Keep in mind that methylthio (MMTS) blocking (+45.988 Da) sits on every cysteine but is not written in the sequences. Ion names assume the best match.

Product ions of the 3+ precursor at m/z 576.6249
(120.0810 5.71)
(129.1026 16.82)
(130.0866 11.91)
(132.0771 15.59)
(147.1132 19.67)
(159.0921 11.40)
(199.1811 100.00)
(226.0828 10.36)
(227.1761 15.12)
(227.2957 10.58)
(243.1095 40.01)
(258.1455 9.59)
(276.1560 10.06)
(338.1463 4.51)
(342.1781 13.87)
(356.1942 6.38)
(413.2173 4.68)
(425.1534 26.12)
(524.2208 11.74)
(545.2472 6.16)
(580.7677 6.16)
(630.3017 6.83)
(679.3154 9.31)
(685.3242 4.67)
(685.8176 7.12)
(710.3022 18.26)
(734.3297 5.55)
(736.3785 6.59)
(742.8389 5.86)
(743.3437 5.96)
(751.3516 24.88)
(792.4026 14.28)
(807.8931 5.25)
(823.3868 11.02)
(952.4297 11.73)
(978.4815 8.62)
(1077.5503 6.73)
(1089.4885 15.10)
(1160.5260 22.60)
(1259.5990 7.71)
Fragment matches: 129.1026 -> y1-18, 130.0866 -> y1-17, 147.1132 -> y1, 159.0921 -> imm. W, 199.1811 -> a2, 227.1761 -> b2, 243.1095 -> int(NQ), 258.1455 -> y2-18, 276.1560 -> y2, 338.1463 -> int(AHE), 342.1781 -> int(NQV), 356.1942 -> int(INQ), 413.2173 -> int(NQVA), 425.1534 -> y3, 524.2208 -> y4, 545.2472 -> y8^2, 580.7677 -> y9^2, 630.3017 -> y10^2, 685.3242 -> y11-18^2, 685.8176 -> y11-17^2, 710.3022 -> y5, 742.8389 -> y12-17^2, 743.3437 -> y12-17^2 iso1, 751.3516 -> y12^2, 807.8931 -> y13^2, 823.3868 -> y6, 952.4297 -> y7, 1089.4885 -> y8, 1160.5260 -> y9, 1259.5990 -> y10
Proposed peptides: {"LINQVAHEIWVCEK": 0.99}
Calculated mass: 1726.8535 Da
Error: -0.4 ppm
Bonds covered: 12 of 13
Taxon: Arabidopsis thaliana
Residues the ladder does not order: N3-Q4

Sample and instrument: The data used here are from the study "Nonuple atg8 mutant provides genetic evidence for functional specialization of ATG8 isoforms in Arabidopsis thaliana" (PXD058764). Taxonomy: Arabidopsis thaliana. The study tests whether the nine ATG8 isoforms of Arabidopsis thaliana have specialised functions, using a nonuple atg8 mutant complemented with single isoforms. Proximity labelling proteomics (TurboID fused to ATG8A or ATG8H, with TurboID alone as control) in seedlings under nitrogen starvation or control medium identifies isoform-specific interactors. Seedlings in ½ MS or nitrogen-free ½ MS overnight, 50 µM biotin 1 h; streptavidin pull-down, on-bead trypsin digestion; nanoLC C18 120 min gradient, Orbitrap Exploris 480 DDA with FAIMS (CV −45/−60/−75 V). Conditions of this sample: strain: Col-0; material: seedlings, 7-day-old; extract: streptavidin pull-down of biotinylated proteins, on-bead trypsin digest. Proteins were digested with trypsin. Acquired on Orbitrap Exploris 480 with HCD.